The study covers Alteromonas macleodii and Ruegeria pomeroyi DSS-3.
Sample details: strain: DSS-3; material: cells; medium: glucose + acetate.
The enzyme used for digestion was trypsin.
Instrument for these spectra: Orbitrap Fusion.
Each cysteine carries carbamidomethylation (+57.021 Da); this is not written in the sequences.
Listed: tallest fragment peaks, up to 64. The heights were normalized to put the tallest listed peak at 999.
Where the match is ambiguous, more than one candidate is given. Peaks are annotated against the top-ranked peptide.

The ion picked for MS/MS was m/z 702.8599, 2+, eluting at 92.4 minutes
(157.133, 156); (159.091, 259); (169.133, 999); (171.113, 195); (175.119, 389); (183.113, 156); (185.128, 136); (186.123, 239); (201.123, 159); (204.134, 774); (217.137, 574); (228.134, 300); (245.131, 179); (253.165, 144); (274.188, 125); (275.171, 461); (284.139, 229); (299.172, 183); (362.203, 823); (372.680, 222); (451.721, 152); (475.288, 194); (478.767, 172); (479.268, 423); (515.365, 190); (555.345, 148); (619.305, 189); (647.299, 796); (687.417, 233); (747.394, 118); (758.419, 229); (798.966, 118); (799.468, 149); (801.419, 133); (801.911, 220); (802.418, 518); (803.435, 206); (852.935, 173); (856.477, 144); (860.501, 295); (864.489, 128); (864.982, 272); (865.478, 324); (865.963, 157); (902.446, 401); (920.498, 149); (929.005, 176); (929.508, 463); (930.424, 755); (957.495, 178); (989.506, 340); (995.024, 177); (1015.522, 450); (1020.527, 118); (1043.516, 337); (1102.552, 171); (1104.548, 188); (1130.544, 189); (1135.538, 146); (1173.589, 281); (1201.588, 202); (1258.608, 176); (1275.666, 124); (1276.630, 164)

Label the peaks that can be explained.
204.134 y2 +GK, 275.171 y3 +A, 362.203 y4 +S, 475.288 y5 +I, 758.419 y7 +PW, 647.299 b5, 372.680 b6 2+ +P, 930.424 b7 +W, 1043.516 b8 +I, 1130.544 b9 +S, 1201.588 b10 +A, 1258.608 b11 +G, 186.123 y2-H2O, 253.165 b2-NH3, 619.305 a5, 1015.522 a8, 1102.552 a9, 1173.589 a10, 159.091 Imm-W

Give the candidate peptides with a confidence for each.
LRDMMPWISAGK (firm, 99%)

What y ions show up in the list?
y2, y3, y4, y5 and y7.

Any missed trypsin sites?
Yes, 1; the enzyme did not cut after R2.

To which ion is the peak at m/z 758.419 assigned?
The peak at m/z 758.419 is y7: the last 7 residues (PWISAGK), charge 1+.